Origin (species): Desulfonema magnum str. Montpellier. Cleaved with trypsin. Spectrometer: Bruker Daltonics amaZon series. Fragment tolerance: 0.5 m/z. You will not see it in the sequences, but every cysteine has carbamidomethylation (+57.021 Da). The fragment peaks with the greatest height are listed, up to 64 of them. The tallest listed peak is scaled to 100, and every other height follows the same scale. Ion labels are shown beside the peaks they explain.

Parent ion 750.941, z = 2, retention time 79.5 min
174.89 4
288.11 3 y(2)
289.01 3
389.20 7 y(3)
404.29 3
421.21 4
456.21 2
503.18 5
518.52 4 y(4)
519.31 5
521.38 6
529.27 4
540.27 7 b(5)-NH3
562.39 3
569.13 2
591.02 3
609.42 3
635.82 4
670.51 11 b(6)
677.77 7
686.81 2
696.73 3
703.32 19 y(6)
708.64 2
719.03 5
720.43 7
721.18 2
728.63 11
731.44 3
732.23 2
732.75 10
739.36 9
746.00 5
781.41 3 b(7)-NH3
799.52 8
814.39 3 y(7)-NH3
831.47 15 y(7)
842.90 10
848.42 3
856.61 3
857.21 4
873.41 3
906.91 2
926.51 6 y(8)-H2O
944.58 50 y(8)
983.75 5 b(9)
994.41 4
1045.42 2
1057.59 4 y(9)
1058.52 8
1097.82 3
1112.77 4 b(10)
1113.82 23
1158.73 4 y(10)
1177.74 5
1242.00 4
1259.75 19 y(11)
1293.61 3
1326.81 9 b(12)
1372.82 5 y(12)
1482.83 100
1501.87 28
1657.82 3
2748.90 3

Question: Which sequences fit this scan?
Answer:
1. KITTILQNAETIR [high]

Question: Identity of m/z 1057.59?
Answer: Ion y(9) is the peak at m/z 1057.59: the last 9 residues (ILQNAETIR), charge 1+.

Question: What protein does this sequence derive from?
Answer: 3-dehydroquinate synthase (aroB1, A0A975BLL5), residues 277 to 289.

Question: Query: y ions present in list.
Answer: y2, y3, y4, y6, y7, y8, y9, y10, y11 and y12.